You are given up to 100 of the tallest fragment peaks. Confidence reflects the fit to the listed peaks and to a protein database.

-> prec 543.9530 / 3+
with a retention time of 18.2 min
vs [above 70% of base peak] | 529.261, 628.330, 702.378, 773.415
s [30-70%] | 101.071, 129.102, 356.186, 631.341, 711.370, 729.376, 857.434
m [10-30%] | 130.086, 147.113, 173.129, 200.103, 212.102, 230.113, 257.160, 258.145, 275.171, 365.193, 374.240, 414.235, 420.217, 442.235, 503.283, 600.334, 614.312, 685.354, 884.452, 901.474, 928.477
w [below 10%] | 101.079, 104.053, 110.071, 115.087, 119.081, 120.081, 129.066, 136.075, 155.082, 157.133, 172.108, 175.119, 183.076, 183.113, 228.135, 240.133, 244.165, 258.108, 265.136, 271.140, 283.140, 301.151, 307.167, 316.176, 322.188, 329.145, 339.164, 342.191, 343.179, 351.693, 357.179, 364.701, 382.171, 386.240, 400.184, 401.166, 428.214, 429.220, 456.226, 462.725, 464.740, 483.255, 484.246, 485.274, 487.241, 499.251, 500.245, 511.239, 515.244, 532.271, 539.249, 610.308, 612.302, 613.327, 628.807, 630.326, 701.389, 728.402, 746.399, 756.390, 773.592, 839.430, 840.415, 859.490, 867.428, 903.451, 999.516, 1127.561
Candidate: KGDIDVTQAAQEVQK, 99%
Modified residues: none; Precursor mass error: +0.1 ppm; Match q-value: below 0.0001; Protein: Alpha-N-acetylglucosaminidase (Amuc_1220, B2URG0); Observed mass: 1628.837 Da
Peak annotations:
* 147.11 = y1 +K
* 275.17 = y2 +Q
* 374.24 = y3 +V
* 503.28 = y4 +E
* 631.34 = y5 +Q
* 316.18 = y5++
* 702.38 = y6 +A
* 351.69 = y6++
* 773.42 = y7 +A
* 901.47 = y8 +Q
* 301.15 = b3 +KGD
* 414.24 = b4 +I
* 529.26 = b5 +D
* 265.14 = b5++
* 628.33 = b6 +V
* 729.38 = b7 +T
* 365.19 = b7++
* 857.43 = b8 +Q
* 429.22 = b8++
* 928.48 = b9 +A
* 464.74 = b9++
* 999.52 = b10 +A
* 1127.56 = b11 +Q
* 628.81 = b12++ +E
* 129.10 = y1-H2O
* 130.09 = y1-NH3
* 257.16 = y2-H2O
* 258.15 = y2-NH3
* 485.27 = y4-H2O
* 613.33 = y5-H2O
* 614.31 = y5-NH3
* 307.17 = y5-H2O++
* 685.35 = y6-NH3
* 343.18 = y6-NH3++
* 756.39 = y7-NH3
* 884.45 = y8-NH3
* 442.24 = y8-H2O++
* 283.14 = b3-H2O
* 711.37 = b7-H2O
* 356.19 = b7-H2O++
* 839.43 = b8-H2O
* 840.42 = b8-NH3
* 420.22 = b8-H2O++
* 456.23 = b9-NH3++
* 386.24 = a4
* 600.33 = a6
* 172.11 = internal QA-CO
* 200.10 = internal QA
* 212.10 = internal TQ-H2O
* 228.14 = internal VQ
* 230.11 = internal TQ
* 258.11 = internal QE
* 271.14 = internal QAA
* 329.15 = internal AQE
* 339.16 = internal QEV-H2O
* 357.18 = internal QEV
* 400.18 = internal AAQE
* 401.17 = internal GDID
* 428.21 = internal AQEV
* 101.07 = imm Q

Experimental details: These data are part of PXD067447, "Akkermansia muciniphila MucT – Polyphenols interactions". Sample organism: Akkermansia muciniphila ATCC BAA-835. Sample details: strain: MucT (ATCC BAA-835); material: cells; medium: basal medium; treatment: vehicle control; time: 21 h. Digestion of the proteins employed trypsin. The spectra come from Orbitrap Exploris 480, and fragmentation was by HCD.